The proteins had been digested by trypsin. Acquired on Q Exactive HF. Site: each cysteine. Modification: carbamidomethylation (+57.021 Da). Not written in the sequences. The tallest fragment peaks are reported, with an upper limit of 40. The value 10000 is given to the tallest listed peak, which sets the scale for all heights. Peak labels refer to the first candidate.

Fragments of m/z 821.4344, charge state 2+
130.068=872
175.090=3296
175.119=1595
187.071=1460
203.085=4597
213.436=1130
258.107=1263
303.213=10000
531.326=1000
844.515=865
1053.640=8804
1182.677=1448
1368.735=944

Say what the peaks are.
175.090 a2; 175.119 y1; 187.071 internal GE; 203.085 b2; 258.107 internal AGE; 303.213 y2; 531.326 y4; 1053.640 y9; 1182.677 y10; 1368.735 y12

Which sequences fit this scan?
MAAGEEPLNVVIDKR
Probability: 0.99

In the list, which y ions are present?
y1, y2, y4, y9, y10 and y12.

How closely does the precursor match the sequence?
The m/z calculates to 821.4351, so the error is -0.8 ppm.

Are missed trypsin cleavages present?
Number missed: 1, directly after K14.